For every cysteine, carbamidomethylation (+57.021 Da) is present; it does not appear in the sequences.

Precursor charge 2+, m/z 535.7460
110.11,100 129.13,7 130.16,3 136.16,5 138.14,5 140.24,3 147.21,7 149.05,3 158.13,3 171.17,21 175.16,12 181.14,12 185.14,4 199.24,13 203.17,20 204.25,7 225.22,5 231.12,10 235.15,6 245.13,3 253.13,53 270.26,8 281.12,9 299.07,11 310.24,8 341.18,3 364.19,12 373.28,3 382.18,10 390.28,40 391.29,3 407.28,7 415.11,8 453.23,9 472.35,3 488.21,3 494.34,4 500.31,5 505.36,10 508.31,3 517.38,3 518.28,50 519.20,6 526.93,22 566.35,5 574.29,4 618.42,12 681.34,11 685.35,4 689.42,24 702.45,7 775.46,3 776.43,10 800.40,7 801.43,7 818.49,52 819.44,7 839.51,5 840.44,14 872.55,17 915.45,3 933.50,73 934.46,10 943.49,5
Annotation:
y8 933.50
b2 253.13
y7 818.49
y3 390.28
y6 689.42
precursor-H2O(2+) 526.93
b3-H2O 364.19
y1 175.16
y5 618.42
b6 681.34
y8 isotope 934.46
b3 382.18
y4 505.36
b4 453.23
y7-H2O 800.40
y7 isotope 819.44
b2-H2O 235.15
b5 566.35
a2 225.22
y4-NH3 488.21
y1-NH3 158.13
y3-NH3 373.28
y3 isotope 391.29
y8-H2O 915.45
Best hit: HDEALDSQR
Confidence: high
Modified residues: none
Elemental formula: C42H67N15O18
Calculated monoisotopic mass: 1069.4789 Da
Mass error: -1.3 ppm
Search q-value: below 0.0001
Neutral mass: 1069.477 Da

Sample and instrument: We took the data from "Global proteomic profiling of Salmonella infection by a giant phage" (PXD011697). Recorded for this sample: organism: Salmonella enterica serovar Typhimurium; material: cells; medium: M9CA medium with glucose. Protease used: trypsin. The experiment used Orbitrap Fusion Lumos as its mass spectrometer. Fragments were measured at unit resolution, so match them within 0.5 m/z.